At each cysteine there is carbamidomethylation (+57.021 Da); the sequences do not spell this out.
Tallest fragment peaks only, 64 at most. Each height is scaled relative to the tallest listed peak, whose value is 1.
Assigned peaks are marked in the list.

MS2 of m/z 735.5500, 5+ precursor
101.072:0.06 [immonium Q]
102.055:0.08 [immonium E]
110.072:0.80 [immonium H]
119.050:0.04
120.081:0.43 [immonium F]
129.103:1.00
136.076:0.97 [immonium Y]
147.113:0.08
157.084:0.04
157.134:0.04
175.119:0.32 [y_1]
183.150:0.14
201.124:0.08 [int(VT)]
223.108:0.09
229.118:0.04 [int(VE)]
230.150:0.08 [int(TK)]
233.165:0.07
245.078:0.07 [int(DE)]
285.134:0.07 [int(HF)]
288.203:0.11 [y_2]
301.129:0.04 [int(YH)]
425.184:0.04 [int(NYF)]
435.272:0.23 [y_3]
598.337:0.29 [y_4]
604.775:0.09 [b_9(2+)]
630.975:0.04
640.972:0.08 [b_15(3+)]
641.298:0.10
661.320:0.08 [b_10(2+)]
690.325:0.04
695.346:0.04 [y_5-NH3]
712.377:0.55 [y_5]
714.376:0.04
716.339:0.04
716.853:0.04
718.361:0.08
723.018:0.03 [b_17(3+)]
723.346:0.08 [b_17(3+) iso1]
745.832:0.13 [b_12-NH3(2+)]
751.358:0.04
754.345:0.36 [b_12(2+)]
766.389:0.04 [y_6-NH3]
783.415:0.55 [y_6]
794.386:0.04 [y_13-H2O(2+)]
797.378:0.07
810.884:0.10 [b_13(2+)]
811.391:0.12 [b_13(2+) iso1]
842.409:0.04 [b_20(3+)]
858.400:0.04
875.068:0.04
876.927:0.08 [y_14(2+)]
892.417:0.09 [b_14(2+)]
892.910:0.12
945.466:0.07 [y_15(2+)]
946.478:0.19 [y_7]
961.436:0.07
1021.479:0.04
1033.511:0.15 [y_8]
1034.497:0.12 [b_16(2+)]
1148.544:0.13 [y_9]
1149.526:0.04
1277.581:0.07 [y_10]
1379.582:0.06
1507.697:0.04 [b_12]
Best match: KVEQCRDEYLADLYHFVTKEDSYANYFIR via the M+1 peak
Probability correct: 90%
Modified residues: only the fixed ones
Calculated mass: 3671.7355 Da
Matched intensity: 75%
Residues the ladder does not order: K1-Y9, A11-D12, T18-K19

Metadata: Species of origin: Homo sapiens. PBMCs cultured untreated; cytoplasmic protein fraction isolated, digested and analysed by LC-MS/MS on a Q Exactive high-resolution mass spectrometer. Proteins were digested with trypsin. Fragmentation mode: HCD.